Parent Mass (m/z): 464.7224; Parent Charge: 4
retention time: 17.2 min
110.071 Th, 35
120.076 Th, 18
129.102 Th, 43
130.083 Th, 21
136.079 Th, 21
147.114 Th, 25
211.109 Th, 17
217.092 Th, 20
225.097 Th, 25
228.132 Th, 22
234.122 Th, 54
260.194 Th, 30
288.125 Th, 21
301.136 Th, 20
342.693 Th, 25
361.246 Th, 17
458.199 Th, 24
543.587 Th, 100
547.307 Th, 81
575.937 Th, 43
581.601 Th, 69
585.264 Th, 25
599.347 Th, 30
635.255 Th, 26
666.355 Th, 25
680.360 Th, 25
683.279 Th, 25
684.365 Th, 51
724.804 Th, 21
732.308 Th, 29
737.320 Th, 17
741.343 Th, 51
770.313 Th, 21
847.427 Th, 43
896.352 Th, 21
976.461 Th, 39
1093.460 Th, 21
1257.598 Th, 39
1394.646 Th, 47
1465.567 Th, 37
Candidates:
  LNFSHGSHEYHGETIK, almost certain
Modified residues: none | Calculated monoisotopic mass: 1854.8649 Da | Precursor error: -2.4 ppm | Intensity explained: 59% | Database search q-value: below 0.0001 | Measured neutral mass: 1854.860 Da
Peak assignments:
110.071 Th, 35 <H immonium>
120.076 Th, 18 <unassigned>
129.102 Th, 43 <y1-H2O>
130.083 Th, 21 <unassigned>
136.079 Th, 21 <unassigned>
147.114 Th, 25 <y1>
211.109 Th, 17 <b2-NH3>
217.092 Th, 20 <unassigned>
225.097 Th, 25 <int SH>
228.132 Th, 22 <b2>
234.122 Th, 54 <unassigned>
260.194 Th, 30 <y2>
288.125 Th, 21 <unassigned>
301.136 Th, 20 <unassigned>
342.693 Th, 25 <y6++>
361.246 Th, 17 <y3>
458.199 Th, 24 <unassigned>
543.587 Th, 100 <y14+++>
547.307 Th, 81 <y5>
575.937 Th, 43 <unassigned>
581.601 Th, 69 <y15+++>
585.264 Th, 25 <unassigned>
599.347 Th, 30 <unassigned>
635.255 Th, 26 <unassigned>
666.355 Th, 25 <y6-H2O>
680.360 Th, 25 <unassigned>
683.279 Th, 25 <unassigned>
684.365 Th, 51 <y6>
724.804 Th, 21 <unassigned>
732.308 Th, 29 <unassigned>
737.320 Th, 17 <unassigned>
741.343 Th, 51 <y13++>
770.313 Th, 21 <unassigned>
847.427 Th, 43 <y7>
896.352 Th, 21 <unassigned>
976.461 Th, 39 <y8>
1093.460 Th, 21 <unassigned>
1257.598 Th, 39 <y11>
1394.646 Th, 47 <y12>
1465.567 Th, 37 <unassigned>

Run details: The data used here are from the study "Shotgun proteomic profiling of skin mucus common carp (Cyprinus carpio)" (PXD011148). Sample: Cyprinus carpio. The study examines how common carp skin mucus proteins change after exposure to the ciliate parasite Ichthyophthirius multifiliis. Fish were exposed by cohabitation with naturally infected gourami, and their skin mucus was sampled at 1 and 9 days post-exposure, alongside non-exposed controls (3 fish per group). The sample: material: skin mucus; treatment: Ichthyophthirius multifiliis exposure by cohabitation; time: 1 day post-exposure; group: exposed 1 day. The protease used was trypsin. Run on TripleTOF 5600.